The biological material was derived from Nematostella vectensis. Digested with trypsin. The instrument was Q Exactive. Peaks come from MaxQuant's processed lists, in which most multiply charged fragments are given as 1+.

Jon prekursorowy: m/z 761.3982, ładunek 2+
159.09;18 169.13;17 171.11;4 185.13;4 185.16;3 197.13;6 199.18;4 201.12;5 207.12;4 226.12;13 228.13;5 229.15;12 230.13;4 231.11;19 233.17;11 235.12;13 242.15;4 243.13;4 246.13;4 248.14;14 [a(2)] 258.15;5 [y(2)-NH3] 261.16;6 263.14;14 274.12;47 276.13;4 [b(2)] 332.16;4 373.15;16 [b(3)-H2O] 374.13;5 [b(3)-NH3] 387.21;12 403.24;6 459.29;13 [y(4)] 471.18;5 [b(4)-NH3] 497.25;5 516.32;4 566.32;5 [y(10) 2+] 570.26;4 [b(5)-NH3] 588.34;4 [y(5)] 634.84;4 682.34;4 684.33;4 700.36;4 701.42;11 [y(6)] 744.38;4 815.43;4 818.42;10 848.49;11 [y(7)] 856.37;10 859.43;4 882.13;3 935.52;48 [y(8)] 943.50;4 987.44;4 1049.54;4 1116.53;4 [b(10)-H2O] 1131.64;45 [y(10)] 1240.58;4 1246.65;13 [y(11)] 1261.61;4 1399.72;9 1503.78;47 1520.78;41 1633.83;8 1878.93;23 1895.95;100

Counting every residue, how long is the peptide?
Its length is 13 residues.

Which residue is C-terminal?
Residue: lysine (K).

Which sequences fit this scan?
QFDPVSFLEAIQK
How sure: 0.99
Lower-ranked matches: none

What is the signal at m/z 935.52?
m/z 935.52 is due to y(8), that is, the last 8 residues (SFLEAIQK), charge 1+.

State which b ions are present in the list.
b2.

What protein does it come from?
Luciferin 4-monooxygenase (NEMVEDRAFT_v1g180632, A7RPW4), residues 260 to 272.